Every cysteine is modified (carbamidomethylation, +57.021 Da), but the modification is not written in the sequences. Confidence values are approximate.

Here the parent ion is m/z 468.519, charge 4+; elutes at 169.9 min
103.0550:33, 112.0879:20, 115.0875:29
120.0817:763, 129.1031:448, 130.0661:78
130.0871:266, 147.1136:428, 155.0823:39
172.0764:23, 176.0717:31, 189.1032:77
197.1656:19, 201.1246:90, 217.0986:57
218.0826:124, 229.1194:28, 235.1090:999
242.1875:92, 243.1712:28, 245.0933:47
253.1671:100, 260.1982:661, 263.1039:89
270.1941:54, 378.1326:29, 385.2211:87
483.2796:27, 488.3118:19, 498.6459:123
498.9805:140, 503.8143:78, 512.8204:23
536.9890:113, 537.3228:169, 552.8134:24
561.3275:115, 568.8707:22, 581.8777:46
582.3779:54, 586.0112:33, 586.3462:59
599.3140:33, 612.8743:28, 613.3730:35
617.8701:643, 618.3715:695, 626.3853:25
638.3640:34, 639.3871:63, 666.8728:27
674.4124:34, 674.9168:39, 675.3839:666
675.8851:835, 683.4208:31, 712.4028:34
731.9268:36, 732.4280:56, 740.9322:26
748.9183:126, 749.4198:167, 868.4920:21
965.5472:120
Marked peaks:
235.1090,a2+
120.0817,F immonium
260.1982,y2+
129.1031,y1-H2O+
147.1136,y1+
130.0871,y1-NH3+
537.3228,y14+++ 13C
749.4198,b13++ 13C
498.9805,y13+++ 13C
748.9183,b13++
498.6459,y13+++
536.9890,y14+++
242.1875,y2-H2O+
263.1039,b2+
385.2211,internal DLR
586.3462,y15+++ 13C
245.0933,b2-H2O+
613.3730,y11++ 13C
586.0112,y15+++
378.1326,b3+
612.8743,y11++
243.1712,y2-NH3+
112.0879,R-NH3 immonium
488.3118,y4+
Peptide: N[Deamidated]FDLRPGVIVRDLDLK
ID confidence: very strong
Calculated mass: 1870.0312 Da
Share of listed intensity explained: 52%
Cleavages seen: 8 of 15
Residues the ladder does not order: L4-R5, P6-D12

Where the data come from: Material from Homo sapiens was analysed. Sample conditions: method: Q Exactive, LC-MS/MS. Proteins were digested with trypsin. Fragmentation technique: HCD.